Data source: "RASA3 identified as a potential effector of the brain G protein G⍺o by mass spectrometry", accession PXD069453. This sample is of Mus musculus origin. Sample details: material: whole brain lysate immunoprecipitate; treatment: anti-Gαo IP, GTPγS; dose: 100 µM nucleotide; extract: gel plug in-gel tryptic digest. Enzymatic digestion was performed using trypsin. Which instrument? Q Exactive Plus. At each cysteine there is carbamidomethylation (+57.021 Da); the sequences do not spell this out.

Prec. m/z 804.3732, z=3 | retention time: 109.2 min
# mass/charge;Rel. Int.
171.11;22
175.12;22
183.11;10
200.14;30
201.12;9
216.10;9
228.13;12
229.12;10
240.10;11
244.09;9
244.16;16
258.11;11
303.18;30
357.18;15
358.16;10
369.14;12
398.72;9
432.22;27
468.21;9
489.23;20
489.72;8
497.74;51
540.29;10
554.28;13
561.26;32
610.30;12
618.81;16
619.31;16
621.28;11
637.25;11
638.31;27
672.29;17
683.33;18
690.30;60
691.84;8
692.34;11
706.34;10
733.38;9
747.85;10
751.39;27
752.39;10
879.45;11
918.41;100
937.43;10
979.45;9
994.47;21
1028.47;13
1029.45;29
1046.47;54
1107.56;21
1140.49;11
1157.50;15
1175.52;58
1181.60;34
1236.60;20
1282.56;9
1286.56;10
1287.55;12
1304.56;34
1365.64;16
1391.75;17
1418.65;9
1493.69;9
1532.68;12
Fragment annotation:
y1 175.12
y3 303.18
y4 432.22
y5 561.26
y6 690.30
y8 918.41
y9 1046.47
y10 1175.52
y11 1304.56
y13 1532.68
b1 171.11
b5 638.31
b6 751.39
b7 879.45
b8 994.47
b8^2+ 497.74
b9 1107.56
b9^2+ 554.28
b10 1236.60
b10^2+ 618.81
b11 1365.64
b11^2+ 683.33
b12 1493.69
y6-H2O 672.29
y9-H2O 1028.47
y9-NH3 1029.45
y10-H2O 1157.50
y11-H2O 1286.56
b5-NH3 621.28
b6-H2O 733.38
b8-NH3^2+ 489.23
b10-NH3^2+ 610.30
int DL-CO 201.12
int QD-CO 216.10
int DL 229.12
int EQ-H2O 240.10
int QD 244.09
int EQ 258.11
int IQD 357.18
int DLE 358.16
b10^2+ iso1 619.31
y11-H2O iso1 1287.55
Sequence: (ac)-KMQAHIQDLEEQLDEEEGAR
Chance of being right: 90%
PTMs: acetylation on the N-terminus | Calculated mass: 2410.1071 Da | Mass error: -3.9 ppm | Matched intensity: 78% | Cleavages seen: 14 of 19 | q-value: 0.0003 | From protein: Myosin-10 (Myh10, Q61879) | Observed mass: 2410.098 Da